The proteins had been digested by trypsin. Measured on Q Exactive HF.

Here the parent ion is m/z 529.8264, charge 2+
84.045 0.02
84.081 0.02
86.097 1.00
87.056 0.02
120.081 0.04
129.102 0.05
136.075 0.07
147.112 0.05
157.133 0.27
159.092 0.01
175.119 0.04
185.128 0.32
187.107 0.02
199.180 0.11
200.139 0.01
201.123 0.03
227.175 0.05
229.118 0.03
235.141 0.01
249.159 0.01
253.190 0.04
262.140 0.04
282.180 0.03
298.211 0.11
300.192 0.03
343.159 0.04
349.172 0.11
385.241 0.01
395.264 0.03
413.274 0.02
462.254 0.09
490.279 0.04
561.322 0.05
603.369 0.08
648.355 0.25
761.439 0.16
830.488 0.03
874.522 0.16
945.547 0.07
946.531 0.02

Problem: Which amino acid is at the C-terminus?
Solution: K = lysine.

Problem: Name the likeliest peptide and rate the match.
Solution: LALLSVLSDK - 99%

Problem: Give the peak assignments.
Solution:
mz,ion
147.112,y1
262.140,y2
349.172,y3
462.254,y4
561.322,y5
648.355,y6
761.439,y7
874.522,y8
185.128,b2
298.211,b3
129.102,y1-H2O
157.133,a2
187.107,int. SV
199.180,int. LL-CO
201.123,int. LS
227.175,int. LL
282.180,int. LSV-H2O
300.192,int. LSV
385.241,int. ALLS
413.274,int. LLSV
84.081,K-NH3 immonium
86.097,L/I immonium

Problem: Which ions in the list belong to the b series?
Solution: b2 and b3.